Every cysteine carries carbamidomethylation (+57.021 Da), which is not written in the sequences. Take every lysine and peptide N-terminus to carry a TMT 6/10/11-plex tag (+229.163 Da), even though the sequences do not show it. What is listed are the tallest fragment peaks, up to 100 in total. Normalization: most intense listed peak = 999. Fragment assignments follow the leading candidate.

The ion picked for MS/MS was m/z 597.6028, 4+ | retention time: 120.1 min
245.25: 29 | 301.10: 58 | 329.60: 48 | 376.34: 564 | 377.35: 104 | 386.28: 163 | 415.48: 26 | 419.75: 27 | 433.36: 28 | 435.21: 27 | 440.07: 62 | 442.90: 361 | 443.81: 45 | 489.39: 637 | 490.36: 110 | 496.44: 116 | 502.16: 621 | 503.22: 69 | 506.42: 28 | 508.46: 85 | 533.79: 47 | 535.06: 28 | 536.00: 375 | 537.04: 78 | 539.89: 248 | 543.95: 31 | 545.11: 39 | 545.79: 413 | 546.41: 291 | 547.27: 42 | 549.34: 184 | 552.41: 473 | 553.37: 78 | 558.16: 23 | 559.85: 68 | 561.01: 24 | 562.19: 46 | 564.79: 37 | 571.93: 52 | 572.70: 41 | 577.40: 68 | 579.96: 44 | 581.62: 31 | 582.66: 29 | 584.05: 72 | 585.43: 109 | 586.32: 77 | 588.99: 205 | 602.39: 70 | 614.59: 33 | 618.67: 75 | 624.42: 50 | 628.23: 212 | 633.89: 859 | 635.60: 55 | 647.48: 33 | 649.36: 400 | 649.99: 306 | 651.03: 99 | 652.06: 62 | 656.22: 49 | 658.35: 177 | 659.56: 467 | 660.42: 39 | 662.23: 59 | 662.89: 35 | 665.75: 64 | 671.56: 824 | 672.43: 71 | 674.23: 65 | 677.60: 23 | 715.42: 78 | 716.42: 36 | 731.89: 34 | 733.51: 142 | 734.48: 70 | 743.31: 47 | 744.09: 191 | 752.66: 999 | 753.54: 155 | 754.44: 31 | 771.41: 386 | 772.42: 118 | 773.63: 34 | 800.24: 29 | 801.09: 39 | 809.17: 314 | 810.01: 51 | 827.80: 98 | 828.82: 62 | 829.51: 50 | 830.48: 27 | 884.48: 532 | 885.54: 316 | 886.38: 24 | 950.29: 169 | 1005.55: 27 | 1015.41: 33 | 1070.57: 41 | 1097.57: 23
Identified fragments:
  752.66 y8++
  489.39 y2
  502.16 y8+++
  376.34 y1
  884.48 b6
  659.56 y7++
  545.79 y5++
  649.36 b9++
  771.41 b5
  536.00 b7++
  809.17 y9++
  539.89 y9+++
  658.35 b4
  950.29 b12++
  386.28 b5++
  733.51 y4
  772.42 b5 13C
  490.36 y2 13C
  377.35 y1 13C
  827.80 b10++
  715.42 y4-H2O
  734.48 y4 13C
  1070.57 b7
Leading candidate: AQNDLIWNIKDELK (confidence 99%)
PTMs: only the fixed ones; Formula: C100[13C]12H182N23[15N]3O30; Mass error: -0.3 ppm; Backbone bonds with an ion: 8 of 13; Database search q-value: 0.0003; Observed mass: 2386.382 Da; Order taken from the database: A1-D4, N8-I9, D11-E12

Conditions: In terms of species, the sample is from Homo sapiens. Sample conditions: fraction: 17. Enzymatic digestion was performed using trypsin. For these measurements the instrument was Orbitrap Fusion Lumos and fragmentation was done by CID. MS2 resolution: low (0.5 m/z tolerance).